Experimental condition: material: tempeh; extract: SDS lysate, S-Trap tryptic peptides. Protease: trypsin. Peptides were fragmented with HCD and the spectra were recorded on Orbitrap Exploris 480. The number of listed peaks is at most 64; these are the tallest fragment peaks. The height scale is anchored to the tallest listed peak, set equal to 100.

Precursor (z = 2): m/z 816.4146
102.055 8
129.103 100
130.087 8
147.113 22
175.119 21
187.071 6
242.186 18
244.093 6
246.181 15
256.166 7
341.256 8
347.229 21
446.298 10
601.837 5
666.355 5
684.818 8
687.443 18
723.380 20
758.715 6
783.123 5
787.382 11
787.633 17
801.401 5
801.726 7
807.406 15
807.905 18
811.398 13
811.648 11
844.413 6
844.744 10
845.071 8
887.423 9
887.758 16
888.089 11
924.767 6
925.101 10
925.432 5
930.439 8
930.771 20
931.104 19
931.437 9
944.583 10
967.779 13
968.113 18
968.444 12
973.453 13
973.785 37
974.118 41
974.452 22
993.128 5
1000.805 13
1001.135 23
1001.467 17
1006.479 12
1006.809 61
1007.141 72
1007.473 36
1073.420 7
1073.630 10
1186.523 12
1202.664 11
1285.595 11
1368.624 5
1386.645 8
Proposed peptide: GENEEEEKGAIVTVK - 0.99
Formula: C68H114N18O28
Bonds covered: 10 of 14
Neutral mass: 1630.815 Da
Cleavage: one end was not made by the enzyme
Residues the ladder does not order: G1-E2, E7-K8, G9-I11
Peaks accounted for:
| m/z | ion |
|---|---|
| 102.06 | imm E |
| 129.10 | y1-H2O |
| 130.09 | y1-NH3 |
| 147.11 | y1 |
| 187.07 | b2 |
| 246.18 | y2 |
| 347.23 | y3 |
| 446.30 | y4 |
| 601.84 | y11 2+ |
| 666.36 | y12 2+ |
| 684.82 | b13-H2O 2+ |
| 687.44 | y7 |
| 723.38 | y13 2+ |
| 807.41 | precursor-H2O 2+ |
| 807.91 | precursor-NH3 2+ |
| 944.58 | y9 |
| 1073.63 | y10 |
| 1186.52 | b11 |
| 1202.66 | y11 |
| 1285.60 | b12 |
| 1368.62 | b13-H2O |
| 1386.65 | b13 |